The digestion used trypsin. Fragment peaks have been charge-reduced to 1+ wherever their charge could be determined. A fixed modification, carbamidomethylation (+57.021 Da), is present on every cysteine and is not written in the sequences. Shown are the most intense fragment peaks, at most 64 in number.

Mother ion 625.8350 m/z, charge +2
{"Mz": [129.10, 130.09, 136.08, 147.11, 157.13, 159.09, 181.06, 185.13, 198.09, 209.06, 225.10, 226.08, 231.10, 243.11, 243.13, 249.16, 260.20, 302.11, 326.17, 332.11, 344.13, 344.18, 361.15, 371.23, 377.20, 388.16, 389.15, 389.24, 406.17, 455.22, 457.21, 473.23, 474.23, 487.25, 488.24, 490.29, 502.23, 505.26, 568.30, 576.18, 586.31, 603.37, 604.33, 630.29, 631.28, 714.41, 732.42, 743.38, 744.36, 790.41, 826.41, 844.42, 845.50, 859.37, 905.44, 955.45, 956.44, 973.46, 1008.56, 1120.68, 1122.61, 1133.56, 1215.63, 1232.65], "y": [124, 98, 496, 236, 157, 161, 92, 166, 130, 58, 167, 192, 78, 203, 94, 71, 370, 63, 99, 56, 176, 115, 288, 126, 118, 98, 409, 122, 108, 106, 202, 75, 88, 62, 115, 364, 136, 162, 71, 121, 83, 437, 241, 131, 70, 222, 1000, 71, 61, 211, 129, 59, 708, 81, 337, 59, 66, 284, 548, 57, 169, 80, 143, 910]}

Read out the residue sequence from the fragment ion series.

The 2+ precursor at m/z 625.8350 corresponds to a neutral mass of 1249.655 Da.

Starting from water plus a proton (19.018), the y series reads from the C-terminus:
y1 147.11: +128.09 = K
y2 260.20: +113.09 = L/I
y3 389.24: +129.04 = E
y4 490.29: +101.05 = T
y5 603.37: +113.08 = L/I
y6 732.42: +129.05 = E
y7 845.50: +113.08 = L/I
y8 1008.56: +163.06 = Y
y9 1122.61: +114.05 = N
What is left from the last y ion to MH+: 128.05 = Q

The b series is read from the N-terminus and starts from a proton (1.007):
b2 243.11: +242.10 = perhaps N + Q (order unknown)
b3 406.17: +163.06 = Y

The peptide matched here is QNYLELTELK; its mass is calculated as 1249.655 Da. Caveat: nothing in these steps tells L from I.

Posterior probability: 0.99
Assigned peaks: 129.10 y1-H2O+ | 130.09 y1-NH3+ | 136.08 imm(Y) | 147.11 y1+ | 225.10 b2-H2O+ | 226.08 b2-NH3+ | 231.10 int(TE) | 243.11 b2+ | 243.13 int(LE) | 260.20 y2+ | 326.17 int(ELT-H2O) | 344.18 int(ELT) | 371.23 y3-H2O+ | 388.16 b3-H2O+ | 389.15 b3-NH3+ | 389.24 y3+ | 406.17 b3+ | 473.23 int(ELTE) | 490.29 y4+ | 502.23 b4-NH3+ | 603.37 y5+ | 630.29 b5-H2O+ | 631.28 b5-NH3+ | 714.41 y6-H2O+ | 732.42 y6+ | 743.38 b6-H2O+ | 744.36 b6-NH3+ | 844.42 b7-H2O+ | 845.50 y7+ | 973.46 b8-H2O+ | 1008.56 y8+ | 1122.61 y9+